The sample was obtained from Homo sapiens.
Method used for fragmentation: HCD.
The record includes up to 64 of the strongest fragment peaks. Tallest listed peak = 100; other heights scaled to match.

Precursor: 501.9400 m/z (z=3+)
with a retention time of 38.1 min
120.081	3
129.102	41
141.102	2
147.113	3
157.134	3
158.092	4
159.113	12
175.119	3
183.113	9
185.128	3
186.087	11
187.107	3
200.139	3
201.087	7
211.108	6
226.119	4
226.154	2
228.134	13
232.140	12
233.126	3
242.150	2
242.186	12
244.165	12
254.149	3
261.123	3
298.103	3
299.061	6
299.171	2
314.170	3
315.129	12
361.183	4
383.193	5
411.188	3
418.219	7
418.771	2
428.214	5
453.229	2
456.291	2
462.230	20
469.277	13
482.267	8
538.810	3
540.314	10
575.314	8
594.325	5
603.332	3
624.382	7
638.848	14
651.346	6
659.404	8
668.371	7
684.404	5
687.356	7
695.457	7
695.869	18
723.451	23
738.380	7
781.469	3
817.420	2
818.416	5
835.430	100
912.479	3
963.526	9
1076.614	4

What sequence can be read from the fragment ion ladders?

Precursor m/z = 501.9400, charge = 3+, neutral mass = 1502.798 Da.

Starting from water plus a proton (19.018), the y series reads from the C-terminus:
y1 175.119: +156.101 = R
y2 232.140: +57.021 = G
y3 361.183: +129.043 = E
y4 462.230: +101.047 = T
y5 575.314: +113.084 = L/I
y6 738.380: +163.066 = Y
y7 835.430: +97.050 = P
y8 963.526: +128.096 = K
y9 1076.614: +113.088 = L/I
Subtracting the last y ion from MH+: 427.19 = residues not identified by this step

b-ion ladder, read starting at the N-terminus, from a single proton (1.007):
b2 228.134: +227.127 = a mass that would fit A + R, or L/I + N, or Q + V
b3 299.171: +71.037 = A
b4 428.214: +129.043 = E

Partial sequence: {227.127}AELKPYLTEGR. L = Leu or Ile.

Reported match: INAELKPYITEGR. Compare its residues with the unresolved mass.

IN weighs 227.127, for the gap of 227.127.
The whole peptide comes to 1502.809 Da, against 1502.798 measured.

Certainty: fairly confident
Ions assigned: 158.092 [y(1)-NH3]; 175.119 [y(1)]; 186.087 [internal NA]; 200.139 [a(2)]; 201.087 [internal AE]; 211.108 [b(2)-NH3]; 226.154 [internal KP]; 228.134 [b(2)]; 232.140 [y(2)]; 233.126 [internal PY-CO]; 242.186 [internal LK]; 261.123 [internal PY]; 299.171 [b(3)]; 314.170 [internal AEL]; 315.129 [internal NAE]; 361.183 [y(3)]; 411.188 [b(4)-NH3]; 418.219 [y(7)++]; 428.214 [b(4)]; 462.230 [y(4)]; 482.267 [y(8)++]; 538.810 [y(9)++]; 575.314 [y(5)]; 594.325 [y(10)-H2O++]; 603.332 [y(10)++]; 638.848 [y(11)++]; 687.356 [y(12)-NH3++]; 695.869 [y(12)++]; 738.380 [y(6)]; 817.420 [y(7)-H2O]; 835.430 [y(7)]; 912.479 [b(8)-NH3]; 963.526 [y(8)]; 1076.614 [y(9)]